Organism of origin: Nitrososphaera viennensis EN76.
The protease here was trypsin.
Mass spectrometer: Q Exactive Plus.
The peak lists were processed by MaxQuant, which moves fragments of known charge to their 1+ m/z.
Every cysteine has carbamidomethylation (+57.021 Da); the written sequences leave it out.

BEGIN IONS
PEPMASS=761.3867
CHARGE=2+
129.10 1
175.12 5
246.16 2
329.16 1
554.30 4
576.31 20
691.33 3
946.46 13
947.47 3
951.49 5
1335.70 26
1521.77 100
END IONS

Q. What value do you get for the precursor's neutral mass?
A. 1520.759 Da, where the mass equals 2 times (m/z − 1.00728).

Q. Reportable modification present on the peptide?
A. None.

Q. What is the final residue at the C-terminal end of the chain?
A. Residue: arginine (R).

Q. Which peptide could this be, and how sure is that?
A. {"ADLDRFIDATQTR": 0.99}

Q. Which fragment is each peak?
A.
y1: 175.12
y5: 576.31
y6: 691.33
y8: 951.49
y9²⁺: 554.30
y11: 1335.70
b8: 946.46
prec: 1521.77

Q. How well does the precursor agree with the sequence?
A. The mass error is +0.3 ppm, as the calculated m/z is 761.3864.